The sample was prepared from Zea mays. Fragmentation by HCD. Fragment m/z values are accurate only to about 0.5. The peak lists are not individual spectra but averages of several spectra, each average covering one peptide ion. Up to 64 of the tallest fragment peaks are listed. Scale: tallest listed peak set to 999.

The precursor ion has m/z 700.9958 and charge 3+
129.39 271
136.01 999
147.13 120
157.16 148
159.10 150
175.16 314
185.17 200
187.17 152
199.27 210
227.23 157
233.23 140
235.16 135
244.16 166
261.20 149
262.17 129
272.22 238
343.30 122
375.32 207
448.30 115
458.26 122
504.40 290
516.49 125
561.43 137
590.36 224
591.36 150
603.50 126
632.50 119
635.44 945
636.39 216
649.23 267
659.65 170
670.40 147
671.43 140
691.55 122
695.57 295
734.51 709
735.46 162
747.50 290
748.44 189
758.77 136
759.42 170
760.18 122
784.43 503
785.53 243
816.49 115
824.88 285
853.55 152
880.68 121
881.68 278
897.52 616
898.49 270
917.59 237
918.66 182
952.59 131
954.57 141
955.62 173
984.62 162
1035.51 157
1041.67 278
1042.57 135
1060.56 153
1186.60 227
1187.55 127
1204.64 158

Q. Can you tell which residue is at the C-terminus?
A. That is arginine (R).

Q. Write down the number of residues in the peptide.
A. 18 residues in total.

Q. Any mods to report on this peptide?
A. No, none.

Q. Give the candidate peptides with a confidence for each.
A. AIEHSMDLYGSYVMESLR
Reliability: firm, 99%

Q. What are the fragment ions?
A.
136.01: imm Y
635.44: y5
734.51: y6
897.52: y7 or b8
784.43: b7
175.16: y1
504.40: y4
1041.67: y9
785.53: b7 13C
636.39: y5 13C
375.32: y3
185.17: b2
659.65: y11++
984.62: y8
735.46: y6 13C
1204.64: y10 or b11
1060.56: b9
157.16: y1-H2O or a2

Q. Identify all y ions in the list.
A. y1, y3, y4, y5, y6, y8, y9 and y11.

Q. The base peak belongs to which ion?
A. m/z 136.01 is assigned as imm Y, that is, the immonium ion of tyrosine.

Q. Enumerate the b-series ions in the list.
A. b2, b7 and b9.